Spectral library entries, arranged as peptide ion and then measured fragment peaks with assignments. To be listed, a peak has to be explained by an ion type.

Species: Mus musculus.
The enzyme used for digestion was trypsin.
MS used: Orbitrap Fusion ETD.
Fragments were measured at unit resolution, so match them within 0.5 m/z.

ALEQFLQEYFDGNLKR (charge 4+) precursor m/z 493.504
185.14 5 b2
314.10 3 b3
351.81 22 y6++ or b6++
416.33 13 y3
424.14 30 y10+++ or b4-H2O
425.38 36 y7++
442.19 10 b4
461.81 17 y11+++
480.39 14 b8++
506.92 49 y8++
510.92 25 y12+++
562.03 9 b9++
571.47 100 y9++
589.29 37 b5
596.61 24 y14+++
635.52 80 y10++ or b10++
702.34 19 y6 or b6
830.38 4 b7
959.41 5 b8
960.46 3 b8 13C
ID confidence: 99%